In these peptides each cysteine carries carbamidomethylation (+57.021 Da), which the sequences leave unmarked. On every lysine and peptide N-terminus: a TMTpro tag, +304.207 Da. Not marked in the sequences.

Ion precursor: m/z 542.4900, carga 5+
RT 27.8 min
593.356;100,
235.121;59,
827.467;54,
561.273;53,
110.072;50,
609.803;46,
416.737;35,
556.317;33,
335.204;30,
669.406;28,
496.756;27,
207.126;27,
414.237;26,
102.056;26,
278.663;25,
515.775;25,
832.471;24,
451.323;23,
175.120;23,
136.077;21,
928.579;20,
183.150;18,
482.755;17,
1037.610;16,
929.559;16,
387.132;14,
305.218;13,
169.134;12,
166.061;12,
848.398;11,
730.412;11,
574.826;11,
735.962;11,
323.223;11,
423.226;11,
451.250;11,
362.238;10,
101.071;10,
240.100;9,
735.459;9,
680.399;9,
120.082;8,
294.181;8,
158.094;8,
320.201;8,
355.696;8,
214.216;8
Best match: NHLYCEPPVEQPLPHPHALR (99%)
Calculated mass: 2707.3978 Da; Bond coverage: 11 of 19; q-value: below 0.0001; Neutral mass: 2707.414 Da; Order not shown by the fragments: N1-H2, P8-Q11, P12-L13, P16-L19
Peak labels: 593.356 [y5], 235.121 [int PH], 827.467 [y7], 561.273 [b6 2+], 110.072 [Imm-H], 609.803 [b7 2+], 416.737 [b4 2+], 556.317 [b2], 335.204 [b3 2+], 669.406 [b3], 496.756 [b5 2+], 207.126 [int PH-CO], 414.237 [y7 2+], 102.056 [Imm-E], 278.663 [b2 2+], 832.471 [b4], 175.120 [y1], 136.077 [Imm-Y], 1037.610 [y9], 387.132 [int CEP], 305.218 [tag ion], 730.412 [y6], 574.826 [y10-NH3 2+], 423.226 [int EPPV], 101.071 [Imm-Q], 294.181 [int PPV], 158.094 [y1-NH3]

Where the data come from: The sample was prepared from Mus musculus. Experimental condition: material: medial prefrontal cortex. Proteolysis was carried out with trypsin. The mass spectrometer was Orbitrap Fusion Lumos.